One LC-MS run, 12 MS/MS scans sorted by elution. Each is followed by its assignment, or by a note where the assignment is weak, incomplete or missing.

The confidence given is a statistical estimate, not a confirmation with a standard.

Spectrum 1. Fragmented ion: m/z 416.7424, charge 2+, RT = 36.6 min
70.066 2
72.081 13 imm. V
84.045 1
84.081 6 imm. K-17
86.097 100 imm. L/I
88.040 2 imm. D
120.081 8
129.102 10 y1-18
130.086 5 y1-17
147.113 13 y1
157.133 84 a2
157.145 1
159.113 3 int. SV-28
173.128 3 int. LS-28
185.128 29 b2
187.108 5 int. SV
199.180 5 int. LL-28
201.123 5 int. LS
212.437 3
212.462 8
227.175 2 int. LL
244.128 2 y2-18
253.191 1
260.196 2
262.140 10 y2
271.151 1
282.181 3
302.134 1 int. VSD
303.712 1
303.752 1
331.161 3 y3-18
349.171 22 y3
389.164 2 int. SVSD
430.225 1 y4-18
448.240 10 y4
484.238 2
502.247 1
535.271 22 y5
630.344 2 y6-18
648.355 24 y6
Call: ALLSVSDK
Assignment confidence: 99%
Protein's organism: Fructobacillus tropaeoli

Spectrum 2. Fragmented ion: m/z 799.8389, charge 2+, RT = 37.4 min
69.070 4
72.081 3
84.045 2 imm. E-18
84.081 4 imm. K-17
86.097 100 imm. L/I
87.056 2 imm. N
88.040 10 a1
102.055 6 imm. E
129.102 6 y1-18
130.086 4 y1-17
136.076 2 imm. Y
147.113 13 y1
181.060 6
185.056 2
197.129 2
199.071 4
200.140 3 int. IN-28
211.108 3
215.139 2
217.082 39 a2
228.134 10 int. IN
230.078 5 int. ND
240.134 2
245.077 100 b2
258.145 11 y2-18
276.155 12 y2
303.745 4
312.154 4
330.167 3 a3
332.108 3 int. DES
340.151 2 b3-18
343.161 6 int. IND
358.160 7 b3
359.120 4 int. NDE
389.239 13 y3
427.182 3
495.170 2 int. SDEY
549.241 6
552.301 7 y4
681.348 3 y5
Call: DEINDESDEYIEK
Assignment confidence: 99%
Protein's organism: Fructobacillus tropaeoli

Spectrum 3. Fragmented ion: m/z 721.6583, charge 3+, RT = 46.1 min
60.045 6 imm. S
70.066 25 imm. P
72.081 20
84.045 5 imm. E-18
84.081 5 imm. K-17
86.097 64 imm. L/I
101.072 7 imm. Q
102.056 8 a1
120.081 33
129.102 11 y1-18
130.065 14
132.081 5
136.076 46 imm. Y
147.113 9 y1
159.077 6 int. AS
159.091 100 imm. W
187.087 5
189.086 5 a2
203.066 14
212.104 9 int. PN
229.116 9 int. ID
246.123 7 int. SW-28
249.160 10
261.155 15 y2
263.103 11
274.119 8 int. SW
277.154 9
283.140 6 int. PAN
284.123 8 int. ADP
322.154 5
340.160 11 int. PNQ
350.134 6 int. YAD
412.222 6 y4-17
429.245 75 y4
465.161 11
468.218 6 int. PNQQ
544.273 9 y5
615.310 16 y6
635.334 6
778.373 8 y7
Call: ESPNQQEIDASWYADPANK
Assignment confidence: 90%

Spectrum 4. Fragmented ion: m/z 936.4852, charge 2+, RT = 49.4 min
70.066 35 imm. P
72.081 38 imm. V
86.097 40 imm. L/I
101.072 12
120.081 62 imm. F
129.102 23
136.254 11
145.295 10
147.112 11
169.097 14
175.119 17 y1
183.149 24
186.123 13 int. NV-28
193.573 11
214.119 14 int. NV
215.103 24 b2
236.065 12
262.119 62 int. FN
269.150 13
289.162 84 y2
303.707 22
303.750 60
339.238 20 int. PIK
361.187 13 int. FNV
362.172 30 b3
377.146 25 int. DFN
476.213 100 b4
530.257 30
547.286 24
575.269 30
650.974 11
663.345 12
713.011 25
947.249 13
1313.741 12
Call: VDFNVPIKDGVIGNDNR
Assignment confidence: 90%
Protein's organism: Fructobacillus tropaeoli

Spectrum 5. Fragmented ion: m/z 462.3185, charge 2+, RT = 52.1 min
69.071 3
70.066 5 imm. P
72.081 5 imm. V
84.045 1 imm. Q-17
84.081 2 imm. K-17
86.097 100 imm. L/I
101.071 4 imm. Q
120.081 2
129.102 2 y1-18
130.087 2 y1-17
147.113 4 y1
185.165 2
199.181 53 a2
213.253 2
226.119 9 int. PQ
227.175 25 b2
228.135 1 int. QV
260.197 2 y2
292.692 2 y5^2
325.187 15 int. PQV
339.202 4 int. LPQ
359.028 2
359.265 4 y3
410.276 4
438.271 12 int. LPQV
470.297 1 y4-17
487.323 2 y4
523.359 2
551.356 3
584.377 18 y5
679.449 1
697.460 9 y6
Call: IILPQVIK
Assignment confidence: 99%
Protein's organism: Fructobacillus tropaeoli

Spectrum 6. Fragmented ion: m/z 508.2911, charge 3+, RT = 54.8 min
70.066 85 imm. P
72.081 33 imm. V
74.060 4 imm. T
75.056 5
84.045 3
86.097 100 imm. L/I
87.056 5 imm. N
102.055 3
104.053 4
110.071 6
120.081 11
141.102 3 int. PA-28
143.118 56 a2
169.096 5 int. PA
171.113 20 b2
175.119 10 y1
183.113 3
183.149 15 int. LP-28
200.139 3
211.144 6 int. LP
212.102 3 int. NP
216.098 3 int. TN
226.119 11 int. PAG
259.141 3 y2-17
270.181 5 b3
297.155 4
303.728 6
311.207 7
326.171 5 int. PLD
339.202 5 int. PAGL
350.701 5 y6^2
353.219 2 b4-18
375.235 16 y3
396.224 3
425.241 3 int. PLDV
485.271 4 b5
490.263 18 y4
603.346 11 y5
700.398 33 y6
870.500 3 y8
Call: GIVTNPAGLPLDVTR
Assignment confidence: 99%

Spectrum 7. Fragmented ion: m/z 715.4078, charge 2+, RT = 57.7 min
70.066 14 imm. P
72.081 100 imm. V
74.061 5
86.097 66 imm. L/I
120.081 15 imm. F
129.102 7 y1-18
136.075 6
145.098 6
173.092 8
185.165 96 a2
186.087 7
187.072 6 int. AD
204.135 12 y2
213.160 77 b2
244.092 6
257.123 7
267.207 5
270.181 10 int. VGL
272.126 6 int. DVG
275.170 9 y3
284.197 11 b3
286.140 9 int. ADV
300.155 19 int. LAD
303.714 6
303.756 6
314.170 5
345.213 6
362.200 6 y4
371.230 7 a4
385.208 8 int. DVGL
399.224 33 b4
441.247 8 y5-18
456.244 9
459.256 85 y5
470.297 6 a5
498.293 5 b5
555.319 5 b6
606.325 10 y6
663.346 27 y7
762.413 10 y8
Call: VLADVGLVGFPSAGK
Assignment confidence: 99%

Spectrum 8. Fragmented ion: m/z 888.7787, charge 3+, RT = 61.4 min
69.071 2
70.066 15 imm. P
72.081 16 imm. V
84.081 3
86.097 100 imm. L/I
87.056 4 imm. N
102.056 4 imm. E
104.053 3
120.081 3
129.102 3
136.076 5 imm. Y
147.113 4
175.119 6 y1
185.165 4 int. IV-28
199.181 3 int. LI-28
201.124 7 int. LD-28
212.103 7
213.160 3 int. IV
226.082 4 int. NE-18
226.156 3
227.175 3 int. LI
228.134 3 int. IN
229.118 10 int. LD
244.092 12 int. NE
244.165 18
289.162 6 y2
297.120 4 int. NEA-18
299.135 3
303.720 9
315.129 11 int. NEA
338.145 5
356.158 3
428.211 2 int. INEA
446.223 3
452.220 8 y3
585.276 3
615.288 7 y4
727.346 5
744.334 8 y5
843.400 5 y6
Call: LPEREELDADINEALIVEYYNR
Assignment confidence: 90%
Protein's organism: Fructobacillus tropaeoli

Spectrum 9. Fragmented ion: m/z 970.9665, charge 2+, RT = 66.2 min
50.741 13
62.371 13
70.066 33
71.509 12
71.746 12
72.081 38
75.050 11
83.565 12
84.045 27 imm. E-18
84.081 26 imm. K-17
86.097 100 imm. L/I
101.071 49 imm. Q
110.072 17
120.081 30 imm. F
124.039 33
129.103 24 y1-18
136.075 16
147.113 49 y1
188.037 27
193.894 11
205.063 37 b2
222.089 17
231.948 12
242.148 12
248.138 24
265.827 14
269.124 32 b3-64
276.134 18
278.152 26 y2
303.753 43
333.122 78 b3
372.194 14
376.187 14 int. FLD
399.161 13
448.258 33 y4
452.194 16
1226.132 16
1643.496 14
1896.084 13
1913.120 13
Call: GM(ox)QFLDLIQEGNMGLMK
Assignment confidence: 90%
Protein's organism: Fructobacillus tropaeoli

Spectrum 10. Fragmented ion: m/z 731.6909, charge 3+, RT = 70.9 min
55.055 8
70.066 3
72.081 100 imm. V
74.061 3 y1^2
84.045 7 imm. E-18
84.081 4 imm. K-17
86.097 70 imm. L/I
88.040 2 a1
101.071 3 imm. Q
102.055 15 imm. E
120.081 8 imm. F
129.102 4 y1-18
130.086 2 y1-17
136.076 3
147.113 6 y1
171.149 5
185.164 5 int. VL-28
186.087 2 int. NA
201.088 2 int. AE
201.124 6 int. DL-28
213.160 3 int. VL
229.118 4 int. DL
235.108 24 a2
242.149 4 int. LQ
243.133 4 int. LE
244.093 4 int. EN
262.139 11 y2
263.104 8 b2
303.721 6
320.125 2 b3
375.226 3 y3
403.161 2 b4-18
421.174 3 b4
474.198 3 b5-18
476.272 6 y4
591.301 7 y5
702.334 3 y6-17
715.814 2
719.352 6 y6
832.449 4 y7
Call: DFGTAENADLEVVLQDTIDK
Assignment confidence: 99%

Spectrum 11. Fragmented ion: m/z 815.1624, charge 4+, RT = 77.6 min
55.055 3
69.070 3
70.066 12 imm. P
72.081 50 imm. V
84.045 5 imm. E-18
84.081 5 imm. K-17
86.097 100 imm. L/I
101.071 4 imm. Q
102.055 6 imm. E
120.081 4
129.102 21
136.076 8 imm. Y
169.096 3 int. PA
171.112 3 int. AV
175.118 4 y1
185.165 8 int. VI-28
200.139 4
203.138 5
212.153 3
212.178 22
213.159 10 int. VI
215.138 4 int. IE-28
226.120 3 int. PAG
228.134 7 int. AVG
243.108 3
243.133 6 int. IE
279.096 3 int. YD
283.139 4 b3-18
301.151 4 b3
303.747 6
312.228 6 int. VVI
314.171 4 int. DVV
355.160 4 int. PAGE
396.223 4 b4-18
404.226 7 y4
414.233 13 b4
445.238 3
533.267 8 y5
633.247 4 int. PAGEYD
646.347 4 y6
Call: GDKIPAGEYDVVIEAVGRPETQESAIEASAR
Assignment confidence: 60%

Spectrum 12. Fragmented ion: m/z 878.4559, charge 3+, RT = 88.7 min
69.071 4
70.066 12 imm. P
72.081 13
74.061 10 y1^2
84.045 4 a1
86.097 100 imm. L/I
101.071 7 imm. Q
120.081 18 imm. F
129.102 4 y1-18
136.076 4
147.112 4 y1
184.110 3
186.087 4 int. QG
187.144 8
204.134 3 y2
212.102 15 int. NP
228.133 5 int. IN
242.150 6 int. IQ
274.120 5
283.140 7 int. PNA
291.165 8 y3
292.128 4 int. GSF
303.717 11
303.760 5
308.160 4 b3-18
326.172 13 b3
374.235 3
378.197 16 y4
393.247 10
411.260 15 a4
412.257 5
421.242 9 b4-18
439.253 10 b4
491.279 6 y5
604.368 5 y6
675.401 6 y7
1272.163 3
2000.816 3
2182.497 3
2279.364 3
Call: (pyro)-QLTIQGSFINPNAFEDSLALLSSGK
Assignment confidence: 90%
Protein's organism: Fructobacillus tropaeoli

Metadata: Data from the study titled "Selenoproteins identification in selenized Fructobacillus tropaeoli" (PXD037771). Organism(s): Fructobacillus tropaeoli. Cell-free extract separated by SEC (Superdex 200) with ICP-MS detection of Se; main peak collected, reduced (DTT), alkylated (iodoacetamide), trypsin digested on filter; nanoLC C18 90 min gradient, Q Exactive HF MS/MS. Recorded for this sample: strain: CRL 2034; material: cell-free extract; medium: MRSf; time: 24 h growth; extract: size-exclusion chromatography selenium peak fraction, trypsin digest. Protease used: trypsin. For these measurements the instrument was Q Exactive HF and fragmentation was done by HCD.